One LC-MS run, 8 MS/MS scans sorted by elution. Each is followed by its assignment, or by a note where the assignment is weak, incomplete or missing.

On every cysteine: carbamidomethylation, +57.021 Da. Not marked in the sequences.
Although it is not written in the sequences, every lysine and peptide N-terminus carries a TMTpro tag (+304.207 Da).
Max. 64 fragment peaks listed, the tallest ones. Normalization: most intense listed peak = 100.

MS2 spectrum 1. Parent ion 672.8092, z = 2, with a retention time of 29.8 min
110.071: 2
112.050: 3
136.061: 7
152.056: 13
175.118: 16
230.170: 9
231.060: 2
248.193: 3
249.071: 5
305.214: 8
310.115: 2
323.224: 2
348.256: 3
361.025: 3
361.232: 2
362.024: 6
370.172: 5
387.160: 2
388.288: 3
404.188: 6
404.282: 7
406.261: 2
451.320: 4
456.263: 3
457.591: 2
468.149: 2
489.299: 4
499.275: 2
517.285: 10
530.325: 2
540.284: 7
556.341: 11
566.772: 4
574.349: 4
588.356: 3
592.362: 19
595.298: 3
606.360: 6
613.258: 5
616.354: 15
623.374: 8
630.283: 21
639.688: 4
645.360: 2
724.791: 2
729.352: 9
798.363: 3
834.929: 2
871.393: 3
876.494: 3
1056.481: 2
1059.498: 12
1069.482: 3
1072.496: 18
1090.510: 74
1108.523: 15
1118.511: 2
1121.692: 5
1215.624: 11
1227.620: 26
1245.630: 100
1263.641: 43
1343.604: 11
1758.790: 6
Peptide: GSS(ph)VPENDR (confidence 0.60) / GS(ph)SVPENDR (confidence 0.30)
The doubt is over which residue is modified.
Peak identities for the leading candidate:
110.071: 2 [?]
112.050: 3 [?]
136.061: 7 [?]
152.056: 13 [?]
175.118: 16 [y1]
230.170: 9 [?]
231.060: 2 [?]
248.193: 3 [?]
249.071: 5 [?]
305.214: 8 [whole tag]
310.115: 2 [?]
323.224: 2 [?]
348.256: 3 [?]
361.025: 3 [?]
361.232: 2 [?]
362.024: 6 [?]
370.172: 5 [?]
387.160: 2 [y3-NH3]
388.288: 3 [?]
404.188: 6 [y3]
404.282: 7 [?]
406.261: 2 [?]
451.320: 4 [?]
456.263: 3 [?]
457.591: 2 [?]
468.149: 2 [?]
489.299: 4 [?]
499.275: 2 [?]
517.285: 10 [?]
530.325: 2 [?]
540.284: 7 [?]
556.341: 11 [?]
566.772: 4 [?]
574.349: 4 [?]
588.356: 3 [?]
592.362: 19 [?]
595.298: 3 [?]
606.360: 6 [?]
613.258: 5 [y5-NH3]
616.354: 15 [?]
623.374: 8 [?]
630.283: 21 [y5]
639.688: 4 [?]
645.360: 2 [?]
724.791: 2 [?]
729.352: 9 [y6]
798.363: 3 [y7-H3PO4]
834.929: 2 [?]
871.393: 3 [?]
876.494: 3 [?]
1056.481: 2 [?]
1059.498: 12 [?]
1069.482: 3 [?]
1072.496: 18 [?]
1090.510: 74 [?]
1108.523: 15 [?]
1118.511: 2 [?]
1121.692: 5 [?]
1215.624: 11 [?]
1227.620: 26 [?]
1245.630: 100 [?]
1263.641: 43 [?]
1343.604: 11 [?]
1758.790: 6 [?]

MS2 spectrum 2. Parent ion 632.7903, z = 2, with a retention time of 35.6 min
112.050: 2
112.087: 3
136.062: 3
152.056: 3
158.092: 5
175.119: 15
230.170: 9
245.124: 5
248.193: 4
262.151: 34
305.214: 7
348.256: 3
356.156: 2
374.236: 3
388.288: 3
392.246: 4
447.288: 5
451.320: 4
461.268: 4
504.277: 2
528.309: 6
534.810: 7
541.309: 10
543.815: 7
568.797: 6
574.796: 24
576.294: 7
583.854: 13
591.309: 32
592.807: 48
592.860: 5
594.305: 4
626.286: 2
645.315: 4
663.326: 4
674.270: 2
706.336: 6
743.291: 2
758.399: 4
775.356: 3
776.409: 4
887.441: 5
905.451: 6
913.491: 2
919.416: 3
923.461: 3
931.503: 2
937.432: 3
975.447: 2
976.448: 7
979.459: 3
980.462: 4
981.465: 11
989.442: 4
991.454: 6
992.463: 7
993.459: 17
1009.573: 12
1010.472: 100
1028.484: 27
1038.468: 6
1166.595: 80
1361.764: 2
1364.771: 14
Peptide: SS(ph)DSLESR (confidence 0.95)
Elemental formula: C41[13C]7H83N12[15N]2O23P; Calculated mass: 1263.5669 Da; Error: -0.6 ppm
Peak identities:
112.050: 2 [?]
112.087: 3 [R-NH3 immonium]
136.062: 3 [?]
152.056: 3 [?]
158.092: 5 [y1-NH3]
175.119: 15 [y1]
230.170: 9 [?]
245.124: 5 [y2-NH3]
248.193: 4 [?]
262.151: 34 [y2]
305.214: 7 [whole tag]
348.256: 3 [?]
356.156: 2 [?]
374.236: 3 [?]
388.288: 3 [?]
392.246: 4 [b1]
447.288: 5 [?]
451.320: 4 [?]
461.268: 4 [b2-H3PO4]
504.277: 2 [y4]
528.309: 6 [?]
534.810: 7 [?]
541.309: 10 [?]
543.815: 7 [?]
568.797: 6 [?]
574.796: 24 [?]
576.294: 7 [b3-H3PO4]
583.854: 13 [?]
591.309: 32 [y5]
592.807: 48 [?]
592.860: 5 [?]
594.305: 4 [?]
626.286: 2 [?]
645.315: 4 [?]
663.326: 4 [b4-H3PO4]
674.270: 2 [b3]
706.336: 6 [y6]
743.291: 2 [b4-H2O]
758.399: 4 [?]
775.356: 3 [y7-H3PO4]
776.409: 4 [b5-H3PO4]
887.441: 5 [?]
905.451: 6 [b6-H3PO4]
913.491: 2 [?]
919.416: 3 [?]
923.461: 3 [?]
931.503: 2 [?]
937.432: 3 [?]
975.447: 2 [?]
976.448: 7 [?]
979.459: 3 [?]
980.462: 4 [?]
981.465: 11 [?]
989.442: 4 [?]
991.454: 6 [?]
992.463: 7 [?]
993.459: 17 [?]
1009.573: 12 [?]
1010.472: 100 [?]
1028.484: 27 [?]
1038.468: 6 [?]
1166.595: 80 [?]
1361.764: 2 [?]
1364.771: 14 [?]

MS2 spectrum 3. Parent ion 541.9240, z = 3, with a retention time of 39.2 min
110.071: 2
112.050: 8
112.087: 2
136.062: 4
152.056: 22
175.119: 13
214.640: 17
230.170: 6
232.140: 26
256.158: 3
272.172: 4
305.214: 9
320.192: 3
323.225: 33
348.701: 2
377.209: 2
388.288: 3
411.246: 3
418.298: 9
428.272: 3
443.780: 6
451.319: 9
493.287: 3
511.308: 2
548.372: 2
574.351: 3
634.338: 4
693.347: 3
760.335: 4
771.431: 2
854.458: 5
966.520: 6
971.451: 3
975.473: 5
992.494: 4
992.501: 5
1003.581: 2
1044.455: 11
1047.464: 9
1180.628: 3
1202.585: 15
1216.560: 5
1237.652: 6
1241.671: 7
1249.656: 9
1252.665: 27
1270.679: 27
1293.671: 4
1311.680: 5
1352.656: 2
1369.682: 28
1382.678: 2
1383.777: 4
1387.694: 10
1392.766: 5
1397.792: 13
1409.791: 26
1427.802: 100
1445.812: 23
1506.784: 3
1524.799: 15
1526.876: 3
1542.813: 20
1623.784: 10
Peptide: LSS(ph)TGGQT(ph)PRR (confidence 0.50) / LS(ph)STGGQT(ph)PRR (confidence 0.40)
The doubt is over which residue is modified.
Peak identities for the leading candidate:
110.071: 2 [?]
112.050: 8 [?]
112.087: 2 [R-NH3 immonium]
136.062: 4 [?]
152.056: 22 [?]
175.119: 13 [y1]
214.640: 17 [y3^2+]
230.170: 6 [?]
232.140: 26 [?]
256.158: 3 [y4-H3PO4^2+]
272.172: 4 [?]
305.214: 9 [whole tag]
320.192: 3 [y5-H3PO4^2+]
323.225: 33 [?]
348.701: 2 [y6-H3PO4^2+]
377.209: 2 [y7-H3PO4^2+]
388.288: 3 [?]
411.246: 3 [y3-NH3]
418.298: 9 [b1]
428.272: 3 [y3]
443.780: 6 [?]
451.319: 9 [?]
493.287: 3 [?]
511.308: 2 [y4-H3PO4]
548.372: 2 [?]
574.351: 3 [b3-H3PO4]
634.338: 4 [?]
693.347: 3 [?]
760.335: 4 [?]
771.431: 2 [?]
854.458: 5 [y8-H3PO4]
966.520: 6 [?]
971.451: 3 [?]
975.473: 5 [?]
992.494: 4 [?]
992.501: 5 [?]
1003.581: 2 [?]
1044.455: 11 [?]
1047.464: 9 [?]
1180.628: 3 [?]
1202.585: 15 [?]
1216.560: 5 [?]
1237.652: 6 [?]
1241.671: 7 [?]
1249.656: 9 [?]
1252.665: 27 [?]
1270.679: 27 [?]
1293.671: 4 [?]
1311.680: 5 [?]
1352.656: 2 [?]
1369.682: 28 [?]
1382.678: 2 [?]
1383.777: 4 [?]
1387.694: 10 [?]
1392.766: 5 [?]
1397.792: 13 [?]
1409.791: 26 [?]
1427.802: 100 [?]
1445.812: 23 [?]
1506.784: 3 [?]
1524.799: 15 [?]
1526.876: 3 [?]
1542.813: 20 [?]
1623.784: 10 [?]

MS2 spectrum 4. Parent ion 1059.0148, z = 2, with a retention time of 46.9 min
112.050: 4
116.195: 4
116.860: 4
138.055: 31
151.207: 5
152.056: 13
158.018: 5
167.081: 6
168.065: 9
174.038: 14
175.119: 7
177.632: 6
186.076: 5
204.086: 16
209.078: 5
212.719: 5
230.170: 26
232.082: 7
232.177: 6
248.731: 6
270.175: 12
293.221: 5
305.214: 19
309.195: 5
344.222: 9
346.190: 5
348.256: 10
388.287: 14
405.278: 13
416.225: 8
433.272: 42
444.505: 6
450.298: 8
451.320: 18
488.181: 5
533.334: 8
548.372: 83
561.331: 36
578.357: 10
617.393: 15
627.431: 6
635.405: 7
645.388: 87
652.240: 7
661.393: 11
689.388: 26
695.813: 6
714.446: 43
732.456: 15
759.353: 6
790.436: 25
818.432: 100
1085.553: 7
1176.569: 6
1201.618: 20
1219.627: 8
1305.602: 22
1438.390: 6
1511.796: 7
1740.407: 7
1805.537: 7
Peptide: QQQEPTCEPS(ph)PK (confidence 0.99)
Elemental formula: C74[13C]14H144N19[15N]4O32PS; Calculated mass: 2116.0157 Da; Error: -0.3 ppm
Peak identities:
112.050: 4 [?]
116.195: 4 [?]
116.860: 4 [?]
138.055: 31 [?]
151.207: 5 [?]
152.056: 13 [?]
158.018: 5 [?]
167.081: 6 [?]
168.065: 9 [?]
174.038: 14 [?]
175.119: 7 [?]
177.632: 6 [?]
186.076: 5 [?]
204.086: 16 [?]
209.078: 5 [?]
212.719: 5 [?]
230.170: 26 [?]
232.082: 7 [?]
232.177: 6 [?]
248.731: 6 [?]
270.175: 12 [?]
293.221: 5 [?]
305.214: 19 [whole tag]
309.195: 5 [?]
344.222: 9 [?]
346.190: 5 [?]
348.256: 10 [?]
388.287: 14 [?]
405.278: 13 [a1]
416.225: 8 [?]
433.272: 42 [b1]
444.505: 6 [?]
450.298: 8 [?]
451.320: 18 [y1]
488.181: 5 [EPTC internal]
533.334: 8 [a2]
548.372: 83 [y2]
561.331: 36 [b2]
578.357: 10 [?]
617.393: 15 [y3-H3PO4]
627.431: 6 [?]
635.405: 7 [?]
645.388: 87 [?]
652.240: 7 [?]
661.393: 11 [a3]
689.388: 26 [b3]
695.813: 6 [?]
714.446: 43 [y4-H3PO4]
732.456: 15 [?]
759.353: 6 [?]
790.436: 25 [a4]
818.432: 100 [b4]
1085.553: 7 [?]
1176.569: 6 [b7]
1201.618: 20 [y8-H3PO4]
1219.627: 8 [?]
1305.602: 22 [b8]
1438.390: 6 [?]
1511.796: 7 [?]
1740.407: 7 [?]
1805.537: 7 [?]

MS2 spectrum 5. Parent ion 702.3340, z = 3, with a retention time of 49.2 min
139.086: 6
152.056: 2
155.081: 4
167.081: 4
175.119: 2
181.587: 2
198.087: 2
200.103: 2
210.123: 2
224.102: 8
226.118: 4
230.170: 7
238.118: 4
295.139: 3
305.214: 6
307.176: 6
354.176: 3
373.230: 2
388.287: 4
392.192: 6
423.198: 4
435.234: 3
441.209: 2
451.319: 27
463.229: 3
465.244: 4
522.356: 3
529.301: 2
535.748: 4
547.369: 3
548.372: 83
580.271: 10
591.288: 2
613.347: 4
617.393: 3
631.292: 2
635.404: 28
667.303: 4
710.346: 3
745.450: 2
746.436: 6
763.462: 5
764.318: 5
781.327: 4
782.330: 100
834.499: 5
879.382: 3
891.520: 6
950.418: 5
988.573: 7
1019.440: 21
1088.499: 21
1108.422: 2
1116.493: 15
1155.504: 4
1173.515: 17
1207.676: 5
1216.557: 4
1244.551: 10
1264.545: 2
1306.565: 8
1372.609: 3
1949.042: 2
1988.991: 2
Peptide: CDSDPAS(ph)PGAQSPK (confidence 0.99)
Elemental formula: C72[13C]14H140N19[15N]4O33PS; Calculated mass: 2103.9793 Da; Error: +0.4 ppm
Peak identities:
139.086: 6 [?]
152.056: 2 [?]
155.081: 4 [PG internal]
167.081: 4 [?]
175.119: 2 [?]
181.587: 2 [?]
198.087: 2 [?]
200.103: 2 [AQ internal]
210.123: 2 [?]
224.102: 8 [?]
226.118: 4 [PGA internal]
230.170: 7 [?]
238.118: 4 [?]
295.139: 3 [?]
305.214: 6 [whole tag]
307.176: 6 [?]
354.176: 3 [PGAQ internal]
373.230: 2 [y4-H2O^2+]
388.287: 4 [?]
392.192: 6 [?]
423.198: 4 [?]
435.234: 3 [?]
441.209: 2 [PGAQS internal]
451.319: 27 [y1]
463.229: 3 [?]
465.244: 4 [b1]
522.356: 3 [?]
529.301: 2 [y8-H3PO4^2+]
535.748: 4 [?]
547.369: 3 [?]
548.372: 83 [y2]
580.271: 10 [b2]
591.288: 2 [?]
613.347: 4 [y10-H3PO4^2+]
617.393: 3 [y3-H2O]
631.292: 2 [?]
635.404: 28 [y3]
667.303: 4 [b3]
710.346: 3 [?]
745.450: 2 [y4-H2O]
746.436: 6 [y4-NH3]
763.462: 5 [y4]
764.318: 5 [b4-H2O]
781.327: 4 [?]
782.330: 100 [b4]
834.499: 5 [y5]
879.382: 3 [b5]
891.520: 6 [y6]
950.418: 5 [b6]
988.573: 7 [y7]
1019.440: 21 [b7-H3PO4]
1088.499: 21 [?]
1108.422: 2 [?]
1116.493: 15 [b8-H3PO4]
1155.504: 4 [?]
1173.515: 17 [b9-H3PO4]
1207.676: 5 [?]
1216.557: 4 [?]
1244.551: 10 [b10-H3PO4]
1264.545: 2 [?]
1306.565: 8 [?]
1372.609: 3 [b11-H3PO4]
1949.042: 2 [?]
1988.991: 2 [?]

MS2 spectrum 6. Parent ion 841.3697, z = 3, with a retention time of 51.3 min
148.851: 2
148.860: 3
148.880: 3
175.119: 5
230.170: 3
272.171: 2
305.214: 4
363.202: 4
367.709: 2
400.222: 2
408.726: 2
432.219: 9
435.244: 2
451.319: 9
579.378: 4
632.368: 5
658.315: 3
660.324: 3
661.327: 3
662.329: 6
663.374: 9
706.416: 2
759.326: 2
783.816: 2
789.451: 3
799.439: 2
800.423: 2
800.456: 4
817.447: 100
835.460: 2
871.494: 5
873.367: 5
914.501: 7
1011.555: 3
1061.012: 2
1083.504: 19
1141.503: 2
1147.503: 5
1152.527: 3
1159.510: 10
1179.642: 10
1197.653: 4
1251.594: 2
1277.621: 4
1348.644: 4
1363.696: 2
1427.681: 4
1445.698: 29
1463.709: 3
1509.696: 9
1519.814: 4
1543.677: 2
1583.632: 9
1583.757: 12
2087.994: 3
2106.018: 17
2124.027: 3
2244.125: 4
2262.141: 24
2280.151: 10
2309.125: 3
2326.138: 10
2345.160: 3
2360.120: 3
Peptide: SRDAT(ph)PPVS(ph)PINM(ox)EDQER (confidence 0.90)
Elemental formula: C91[13C]7H163N27[15N]2O42P2S; Calculated mass: 2521.0882 Da; Error: -0.4 ppm
Peak identities:
148.851: 2 [?]
148.860: 3 [?]
148.880: 3 [?]
175.119: 5 [y1]
230.170: 3 [?]
272.171: 2 [?]
305.214: 4 [whole tag]
363.202: 4 [?]
367.709: 2 [b4^2+]
400.222: 2 [?]
408.726: 2 [?]
432.219: 9 [y3]
435.244: 2 [?]
451.319: 9 [?]
579.378: 4 [?]
632.368: 5 [?]
658.315: 3 [?]
660.324: 3 [?]
661.327: 3 [?]
662.329: 6 [?]
663.374: 9 [b3]
706.416: 2 [?]
759.326: 2 [y6-CH4SO]
783.816: 2 [?]
789.451: 3 [?]
799.439: 2 [?]
800.423: 2 [?]
800.456: 4 [?]
817.447: 100 [b5-H3PO4]
835.460: 2 [?]
871.494: 5 [?]
873.367: 5 [y7-CH4SO]
914.501: 7 [b6-H3PO4]
1011.555: 3 [b7-H3PO4]
1061.012: 2 [?]
1083.504: 19 [y9-CH4SO]
1141.503: 2 [?]
1147.503: 5 [y9]
1152.527: 3 [?]
1159.510: 10 [?]
1179.642: 10 [?]
1197.653: 4 [?]
1251.594: 2 [?]
1277.621: 4 [b9-H3PO4]
1348.644: 4 [?]
1363.696: 2 [?]
1427.681: 4 [?]
1445.698: 29 [?]
1463.709: 3 [?]
1509.696: 9 [y13-H3PO4]
1519.814: 4 [?]
1543.677: 2 [y13-CH4SO]
1583.632: 9 [?]
1583.757: 12 [?]
2087.994: 3 [?]
2106.018: 17 [?]
2124.027: 3 [?]
2244.125: 4 [?]
2262.141: 24 [?]
2280.151: 10 [?]
2309.125: 3 [?]
2326.138: 10 [?]
2345.160: 3 [?]
2360.120: 3 [?]

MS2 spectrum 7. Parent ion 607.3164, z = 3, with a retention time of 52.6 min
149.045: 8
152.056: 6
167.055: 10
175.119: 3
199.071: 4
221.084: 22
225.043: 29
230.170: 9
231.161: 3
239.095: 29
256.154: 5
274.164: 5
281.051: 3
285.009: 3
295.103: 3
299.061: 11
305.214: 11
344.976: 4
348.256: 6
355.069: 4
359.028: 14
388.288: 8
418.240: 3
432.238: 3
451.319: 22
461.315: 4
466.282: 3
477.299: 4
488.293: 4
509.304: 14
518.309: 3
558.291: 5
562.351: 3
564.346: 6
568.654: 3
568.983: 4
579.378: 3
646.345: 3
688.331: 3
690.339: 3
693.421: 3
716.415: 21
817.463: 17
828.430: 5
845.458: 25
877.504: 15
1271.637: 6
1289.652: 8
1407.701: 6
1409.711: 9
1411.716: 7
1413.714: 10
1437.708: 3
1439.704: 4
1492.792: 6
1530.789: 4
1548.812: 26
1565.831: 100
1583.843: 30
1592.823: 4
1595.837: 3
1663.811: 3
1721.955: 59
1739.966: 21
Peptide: RWS(ph)EPSNQK (confidence 0.85) / RWSEPS(ph)NQK (confidence 0.15)
The doubt is over which residue is modified.
Elemental formula: C64[13C]14H125N18[15N]4O25P; Calculated mass: 1818.9275 Da; Error: -0.1 ppm
Peak identities for the leading candidate:
149.045: 8 [?]
152.056: 6 [?]
167.055: 10 [?]
175.119: 3 [?]
199.071: 4 [?]
221.084: 22 [?]
225.043: 29 [?]
230.170: 9 [?]
231.161: 3 [b1^2+]
239.095: 29 [?]
256.154: 5 [?]
274.164: 5 [?]
281.051: 3 [?]
285.009: 3 [?]
295.103: 3 [?]
299.061: 11 [?]
305.214: 11 [whole tag]
344.976: 4 [?]
348.256: 6 [?]
355.069: 4 [?]
359.028: 14 [?]
388.288: 8 [?]
418.240: 3 [?]
432.238: 3 [?]
451.319: 22 [y1]
461.315: 4 [b1]
466.282: 3 [?]
477.299: 4 [?]
488.293: 4 [?]
509.304: 14 [?]
518.309: 3 [?]
558.291: 5 [?]
562.351: 3 [y2-NH3]
564.346: 6 [?]
568.654: 3 [?]
568.983: 4 [?]
579.378: 3 [y2]
646.345: 3 [?]
688.331: 3 [?]
690.339: 3 [?]
693.421: 3 [y3]
716.415: 21 [b3-H3PO4]
817.463: 17 [?]
828.430: 5 [?]
845.458: 25 [b4-H3PO4]
877.504: 15 [y5]
1271.637: 6 [b8-H3PO4]
1289.652: 8 [?]
1407.701: 6 [?]
1409.711: 9 [?]
1411.716: 7 [?]
1413.714: 10 [?]
1437.708: 3 [?]
1439.704: 4 [?]
1492.792: 6 [?]
1530.789: 4 [?]
1548.812: 26 [?]
1565.831: 100 [?]
1583.843: 30 [?]
1592.823: 4 [?]
1595.837: 3 [?]
1663.811: 3 [?]
1721.955: 59 [?]
1739.966: 21 [?]

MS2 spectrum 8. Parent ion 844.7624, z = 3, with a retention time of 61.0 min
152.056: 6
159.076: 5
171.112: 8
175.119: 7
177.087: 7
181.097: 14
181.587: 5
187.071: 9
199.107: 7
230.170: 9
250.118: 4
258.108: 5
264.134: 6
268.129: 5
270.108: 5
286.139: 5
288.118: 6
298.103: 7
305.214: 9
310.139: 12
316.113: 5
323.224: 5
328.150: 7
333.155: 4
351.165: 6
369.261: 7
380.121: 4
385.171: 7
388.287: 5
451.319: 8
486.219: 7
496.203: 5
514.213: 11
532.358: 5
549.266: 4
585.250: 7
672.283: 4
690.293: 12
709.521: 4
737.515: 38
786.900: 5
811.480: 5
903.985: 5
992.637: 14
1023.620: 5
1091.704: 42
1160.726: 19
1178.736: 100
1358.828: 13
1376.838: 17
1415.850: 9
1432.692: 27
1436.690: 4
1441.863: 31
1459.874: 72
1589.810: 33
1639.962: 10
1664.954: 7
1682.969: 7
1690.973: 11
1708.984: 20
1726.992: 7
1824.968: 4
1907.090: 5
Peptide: KPASVSPTT(ph)PTSPTEGEAS (confidence 0.60) / KPASVSPTTPTS(ph)PTEGEAS (confidence 0.25)
The doubt is over which residue is modified.
Peak identities for the leading candidate:
152.056: 6 [?]
159.076: 5 [y2-H2O]
171.112: 8 [PT-CO internal]
175.119: 7 [?]
177.087: 7 [y2]
181.097: 14 [PT-H2O internal]
181.587: 5 [?]
187.071: 9 [EG internal]
199.107: 7 [PT internal]
230.170: 9 [?]
250.118: 4 [?]
258.108: 5 [GEA internal]
264.134: 6 [?]
268.129: 5 [SPT-H2O internal]
270.108: 5 [?]
286.139: 5 [SPT internal]
288.118: 6 [y3-H2O]
298.103: 7 [EGE-H2O internal]
305.214: 9 [whole tag]
310.139: 12 [PTE-H2O internal]
316.113: 5 [EGE internal]
323.224: 5 [?]
328.150: 7 [PTE internal]
333.155: 4 [?]
351.165: 6 [?]
369.261: 7 [b1^2+]
380.121: 4 [PTT(ph) internal]
385.171: 7 [PTEG internal]
388.287: 5 [?]
451.319: 8 [?]
486.219: 7 [?]
496.203: 5 [?]
514.213: 11 [PTEGE internal]
532.358: 5 [?]
549.266: 4 [?]
585.250: 7 [PTEGEA internal]
672.283: 4 [y7-H2O]
690.293: 12 [y7]
709.521: 4 [a1]
737.515: 38 [b1]
786.900: 5 [?]
811.480: 5 [?]
903.985: 5 [?]
992.637: 14 [b4]
1023.620: 5 [?]
1091.704: 42 [b5]
1160.726: 19 [b6-H2O]
1178.736: 100 [b6]
1358.828: 13 [b8-H2O]
1376.838: 17 [b8]
1415.850: 9 [?]
1432.692: 27 [?]
1436.690: 4 [?]
1441.863: 31 [?]
1459.874: 72 [b9-H3PO4]
1589.810: 33 [?]
1639.962: 10 [?]
1664.954: 7 [?]
1682.969: 7 [?]
1690.973: 11 [?]
1708.984: 20 [?]
1726.992: 7 [?]
1824.968: 4 [b12-H2O]
1907.090: 5 [?]

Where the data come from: The sample was obtained from Mus musculus. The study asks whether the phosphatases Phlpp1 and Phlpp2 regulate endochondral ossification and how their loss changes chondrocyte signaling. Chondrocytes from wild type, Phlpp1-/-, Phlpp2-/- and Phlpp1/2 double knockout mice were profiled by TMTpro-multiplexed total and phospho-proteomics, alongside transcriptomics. Sample conditions: material: chondrocytes; extract: phosphopeptide enriched (Fe-NTA); fraction: 12. Enzyme used for proteolysis: trypsin. Recorded on Orbitrap Fusion Lumos.